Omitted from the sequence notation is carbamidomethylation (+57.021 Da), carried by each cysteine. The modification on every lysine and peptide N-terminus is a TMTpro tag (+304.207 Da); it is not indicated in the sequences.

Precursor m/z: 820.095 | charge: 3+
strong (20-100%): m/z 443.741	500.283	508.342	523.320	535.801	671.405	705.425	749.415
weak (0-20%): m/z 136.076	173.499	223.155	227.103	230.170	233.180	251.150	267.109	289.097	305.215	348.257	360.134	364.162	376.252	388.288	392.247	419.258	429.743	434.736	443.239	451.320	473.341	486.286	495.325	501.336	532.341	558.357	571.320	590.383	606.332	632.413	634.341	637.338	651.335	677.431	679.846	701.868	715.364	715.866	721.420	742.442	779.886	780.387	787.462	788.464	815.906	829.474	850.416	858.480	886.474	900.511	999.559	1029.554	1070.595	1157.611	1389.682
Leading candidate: AFPEHLAACGAEASAYGK (99%)
PTMs: only the fixed ones | Elemental formula: C97[13C]14H170N24[15N]4O32S | Bonds covered: 16 of 17 | From protein: NADH:ubiquinone oxidoreductase complex assembly factor 8 (Ndufaf8, A0ABK0M8P4) | Species: Rattus norvegicus | Residues whose order the peaks leave open: P3-E4
Identified fragments: 136.076: immonium Y; 223.155: internal-HL-CO; 227.103: internal-PE; 251.150: internal-HL; 267.109: internal-EH; 289.097: internal-ACG; 305.215: cleaved tag; 348.257: a1; 360.134: internal-AACG; 364.162: internal-PEH; 376.252: b1; 434.736: b5-H2O++; 443.741: b5++; 451.320: y1; 495.325: a2; 500.283: b6++; 508.342: y2; 523.320: b2; 535.801: b7++; 571.320: b8++; 651.335: b9++; 671.405: y3; 679.846: b10++; 715.364: b11++; 715.866: b11++ M+1; 721.420: a4; 742.442: y4; 749.415: b4; 779.886: b12++; 780.387: b12++ M+1; 829.474: y5; 858.480: a5; 886.474: b5; 900.511: y6; 999.559: b6; 1029.554: y7; 1070.595: b7; 1157.611: y9

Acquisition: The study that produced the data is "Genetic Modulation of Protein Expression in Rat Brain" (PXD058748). Species of origin: Rattus norvegicus. Recorded for this sample: material: whole brain. enzyme=trypsin. Which instrument and fragmentation? Orbitrap Fusion and HCD.